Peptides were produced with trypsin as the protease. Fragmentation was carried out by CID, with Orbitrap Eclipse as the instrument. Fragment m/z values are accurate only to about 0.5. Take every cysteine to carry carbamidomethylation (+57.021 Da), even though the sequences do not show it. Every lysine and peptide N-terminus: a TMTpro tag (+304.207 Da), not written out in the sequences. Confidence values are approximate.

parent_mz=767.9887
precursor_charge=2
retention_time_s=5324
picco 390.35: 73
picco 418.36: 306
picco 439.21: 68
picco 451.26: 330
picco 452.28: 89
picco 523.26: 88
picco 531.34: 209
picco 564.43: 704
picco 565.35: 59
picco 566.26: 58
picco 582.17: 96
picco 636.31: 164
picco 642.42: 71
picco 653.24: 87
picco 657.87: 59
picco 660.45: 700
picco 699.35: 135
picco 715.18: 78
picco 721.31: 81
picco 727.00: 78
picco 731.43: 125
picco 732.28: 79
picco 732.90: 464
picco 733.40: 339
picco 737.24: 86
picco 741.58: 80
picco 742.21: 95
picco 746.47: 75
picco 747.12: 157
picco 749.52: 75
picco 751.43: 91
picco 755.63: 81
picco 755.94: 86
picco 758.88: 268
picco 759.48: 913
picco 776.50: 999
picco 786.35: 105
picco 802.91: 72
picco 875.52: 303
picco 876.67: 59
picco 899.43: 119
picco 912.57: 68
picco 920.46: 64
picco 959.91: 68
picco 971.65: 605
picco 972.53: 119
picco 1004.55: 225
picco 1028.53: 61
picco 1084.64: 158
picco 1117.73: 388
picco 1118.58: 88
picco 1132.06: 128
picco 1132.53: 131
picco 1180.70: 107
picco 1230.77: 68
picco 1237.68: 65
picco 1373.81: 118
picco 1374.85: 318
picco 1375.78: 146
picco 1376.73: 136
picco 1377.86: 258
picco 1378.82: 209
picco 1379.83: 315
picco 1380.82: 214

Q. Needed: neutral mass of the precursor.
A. That works out to 1533.963 Da: (m/z − 1.00728) × 2.

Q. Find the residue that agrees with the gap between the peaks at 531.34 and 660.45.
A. A gap of 129.11 fits glutamate (E), residue mass 129.04.

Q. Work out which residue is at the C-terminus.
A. The residue is lysine (K).

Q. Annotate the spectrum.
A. 451.26 [y1], 564.43 [y2], 776.50 [y4], 875.52 [y5], 1004.55 [y6], 1117.73 [y7], 418.36 [b1], 531.34 [b2], 660.45 [b3], 971.65 [b6], 1084.64 [b7], 642.42 [b3-H2O], 741.58 [b4-H2O], 390.35 [a1], 758.88 [precursor-H2O^2], 452.28 [y1 13C], 565.35 [y2 13C], 876.67 [y5 13C], 972.53 [b6 13C], 1118.58 [y7 13C]

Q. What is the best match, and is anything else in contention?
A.
1. LLEVPDLK, probability 99%

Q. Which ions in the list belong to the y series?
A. y1, y2, y4, y5, y6 and y7.

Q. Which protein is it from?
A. cysteine desulfurase (KY5_1842c, A0A291Q4Z5), residues 326 to 333.